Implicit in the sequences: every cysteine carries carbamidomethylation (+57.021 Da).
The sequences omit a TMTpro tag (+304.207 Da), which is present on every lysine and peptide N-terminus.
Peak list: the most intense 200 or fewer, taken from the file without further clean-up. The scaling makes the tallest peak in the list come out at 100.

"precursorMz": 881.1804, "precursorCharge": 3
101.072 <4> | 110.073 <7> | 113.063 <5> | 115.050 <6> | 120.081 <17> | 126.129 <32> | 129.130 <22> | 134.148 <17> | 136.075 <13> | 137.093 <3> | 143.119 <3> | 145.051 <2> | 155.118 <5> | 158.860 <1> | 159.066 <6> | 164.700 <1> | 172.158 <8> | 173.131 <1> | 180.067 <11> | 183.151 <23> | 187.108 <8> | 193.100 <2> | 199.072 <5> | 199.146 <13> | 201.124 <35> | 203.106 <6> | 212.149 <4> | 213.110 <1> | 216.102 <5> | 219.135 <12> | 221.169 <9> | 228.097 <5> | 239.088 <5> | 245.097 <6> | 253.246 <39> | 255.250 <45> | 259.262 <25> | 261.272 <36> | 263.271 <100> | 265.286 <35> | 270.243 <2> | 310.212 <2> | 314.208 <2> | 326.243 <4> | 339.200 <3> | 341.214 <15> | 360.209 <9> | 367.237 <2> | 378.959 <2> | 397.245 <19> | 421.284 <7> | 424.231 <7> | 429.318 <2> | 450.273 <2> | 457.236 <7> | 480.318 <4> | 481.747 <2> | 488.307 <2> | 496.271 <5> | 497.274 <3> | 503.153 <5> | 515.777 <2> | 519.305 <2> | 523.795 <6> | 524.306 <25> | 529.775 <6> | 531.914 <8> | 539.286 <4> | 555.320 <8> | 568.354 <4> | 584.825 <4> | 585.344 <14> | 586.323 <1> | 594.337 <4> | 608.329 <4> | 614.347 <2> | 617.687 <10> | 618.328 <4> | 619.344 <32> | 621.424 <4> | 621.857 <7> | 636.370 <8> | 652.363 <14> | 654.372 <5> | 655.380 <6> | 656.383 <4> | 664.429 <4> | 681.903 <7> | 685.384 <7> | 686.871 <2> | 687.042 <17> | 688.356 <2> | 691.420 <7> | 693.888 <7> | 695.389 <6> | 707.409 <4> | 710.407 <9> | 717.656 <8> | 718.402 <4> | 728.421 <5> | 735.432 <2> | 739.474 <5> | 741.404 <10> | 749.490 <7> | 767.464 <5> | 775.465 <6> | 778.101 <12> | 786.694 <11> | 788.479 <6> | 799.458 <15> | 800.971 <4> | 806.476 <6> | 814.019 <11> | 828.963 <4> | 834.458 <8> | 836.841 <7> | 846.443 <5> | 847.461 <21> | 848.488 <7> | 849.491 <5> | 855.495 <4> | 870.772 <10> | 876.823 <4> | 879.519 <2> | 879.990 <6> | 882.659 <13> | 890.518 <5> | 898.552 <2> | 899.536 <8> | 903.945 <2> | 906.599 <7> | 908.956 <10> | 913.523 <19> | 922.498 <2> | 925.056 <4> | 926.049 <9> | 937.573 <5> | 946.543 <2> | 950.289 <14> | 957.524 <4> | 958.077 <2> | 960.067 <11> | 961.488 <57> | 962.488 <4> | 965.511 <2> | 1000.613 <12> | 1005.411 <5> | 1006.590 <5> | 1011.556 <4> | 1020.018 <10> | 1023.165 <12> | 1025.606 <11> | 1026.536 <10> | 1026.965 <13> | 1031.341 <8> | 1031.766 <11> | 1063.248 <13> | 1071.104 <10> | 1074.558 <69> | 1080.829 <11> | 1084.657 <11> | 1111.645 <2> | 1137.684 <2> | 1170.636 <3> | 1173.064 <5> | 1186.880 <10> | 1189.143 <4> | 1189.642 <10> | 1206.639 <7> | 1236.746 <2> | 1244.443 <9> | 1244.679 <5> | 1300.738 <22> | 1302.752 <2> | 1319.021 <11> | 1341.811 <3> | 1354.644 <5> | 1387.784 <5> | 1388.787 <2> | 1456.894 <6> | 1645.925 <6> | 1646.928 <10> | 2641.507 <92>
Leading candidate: DQAVENILLSPLVVASSLGLVSL (85%) or another sequence or form (15%)
PTMs: only the fixed ones
Formula: C113[13C]7H206N26[15N]2O37
Theoretical neutral mass: 2640.5274 Da
Bonds covered: 10 of 22
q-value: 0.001
Measured neutral mass: 2640.519 Da
Peaks accounted for:
b7 1074.558
b6 961.488
y2-18 201.124
b3 619.344
tag reporter 126.129
tag reporter 129.130
b9 1300.738
b5 847.461
tag reporter 134.148
y2 219.135
y8 775.465
b10 1387.784
imm. Q 101.072
b6 13C 962.488
b4 718.402
y14 1341.811
b8-17 1170.636
b10 13C 1388.787
y13-18 1236.746
y5 488.307

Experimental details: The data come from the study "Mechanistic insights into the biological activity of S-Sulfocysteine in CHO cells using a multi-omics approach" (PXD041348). Species: Cricetulus griseus. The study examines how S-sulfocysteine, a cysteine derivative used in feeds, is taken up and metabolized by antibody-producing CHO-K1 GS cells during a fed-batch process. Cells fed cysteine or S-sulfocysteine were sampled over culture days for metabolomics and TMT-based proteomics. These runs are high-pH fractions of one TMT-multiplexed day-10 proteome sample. Conditions of this sample: run type: fraction series; strain: CHO-K1 GS; material: cells; extract: tryptic peptides, high pH reversed-phase fraction; fraction: fraction 4. The peptides result from digestion with trypsin. MS/MS acquired on timsTOF Pro.